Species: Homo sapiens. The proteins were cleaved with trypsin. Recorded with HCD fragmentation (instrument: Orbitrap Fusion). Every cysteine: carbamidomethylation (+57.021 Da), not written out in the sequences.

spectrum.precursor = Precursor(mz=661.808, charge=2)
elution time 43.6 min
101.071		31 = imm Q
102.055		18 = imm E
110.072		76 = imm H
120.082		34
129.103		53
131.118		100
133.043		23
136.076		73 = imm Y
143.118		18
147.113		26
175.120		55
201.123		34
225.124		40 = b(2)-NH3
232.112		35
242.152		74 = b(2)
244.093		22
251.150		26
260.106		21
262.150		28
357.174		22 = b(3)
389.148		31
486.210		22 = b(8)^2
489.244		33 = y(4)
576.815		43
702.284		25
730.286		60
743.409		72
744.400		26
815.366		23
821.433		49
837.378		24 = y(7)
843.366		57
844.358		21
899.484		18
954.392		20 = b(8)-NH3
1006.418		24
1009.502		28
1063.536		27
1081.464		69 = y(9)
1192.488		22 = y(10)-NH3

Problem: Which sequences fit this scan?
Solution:
1. LQDEANYHLYG (0.99)

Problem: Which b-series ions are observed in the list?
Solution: b2, b3 and b8.

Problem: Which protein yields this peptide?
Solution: Receptor-interacting serine/threonine-protein kinase 1 (RIPK1, Q13546), residues 378 to 388.

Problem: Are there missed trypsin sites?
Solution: None present.